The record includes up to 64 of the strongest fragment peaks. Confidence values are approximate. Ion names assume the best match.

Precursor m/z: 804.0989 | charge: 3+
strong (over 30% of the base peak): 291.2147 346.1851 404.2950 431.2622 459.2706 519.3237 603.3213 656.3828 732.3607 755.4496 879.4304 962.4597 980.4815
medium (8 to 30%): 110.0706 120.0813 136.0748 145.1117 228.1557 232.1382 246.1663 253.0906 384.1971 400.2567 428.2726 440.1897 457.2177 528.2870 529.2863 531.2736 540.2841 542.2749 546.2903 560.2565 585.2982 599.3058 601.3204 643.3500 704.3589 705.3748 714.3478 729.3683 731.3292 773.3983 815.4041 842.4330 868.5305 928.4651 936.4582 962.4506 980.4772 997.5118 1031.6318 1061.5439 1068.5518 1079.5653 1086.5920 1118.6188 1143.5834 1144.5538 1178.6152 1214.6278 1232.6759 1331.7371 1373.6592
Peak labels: {"y1 +K[+144.1021]": 291.21, "y2 +L": 404.30, "y3 +D": 519.32, "y4 +H": 656.38, "y5 +V": 755.45, "y6 +L": 868.53, "y8 +SY": 1118.62, "y9 +N": 1232.68, "y10 +V": 1331.74, "b1 +[+144.1021]-S": 232.14, "b2 +N": 346.19, "b3 +L": 459.27, "b4 +S": 546.29, "b5 +G": 603.32, "b6 +E": 732.36, "b7 +F": 879.43, "b8 +T": 980.48, "b9 +V": 1079.57, "b10 +V": 1178.62, "b4-H2O": 528.29, "b6-H2O": 714.35, "b8-H2O": 962.46, "b9-H2O": 1061.54, "int. HD": 253.09, "immonium H": 110.07, "immonium F": 120.08, "immonium Y": 136.07}
Suggested sequence: [+144.1021]-SNLSGEFTVVNSYLVHDLK[+144.1021] [0.99]
Theoretical neutral mass: 2409.2784 Da
Share of listed intensity explained: 63%
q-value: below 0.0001
Stretches of unproven order: S12-Y13

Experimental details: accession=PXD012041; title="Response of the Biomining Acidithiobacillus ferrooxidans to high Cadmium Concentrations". Sample species: Acidithiobacillus ferrooxidans ATCC 53993. Recorded for this sample: strain: ATCC 53993; material: cells; itraq mix: control (114), adapted to 100 mM CdSO4 (115), 60 min shock in 75 mM CdSO4 (116). enzyme=trypsin. Note that the instrument was TripleTOF 5600.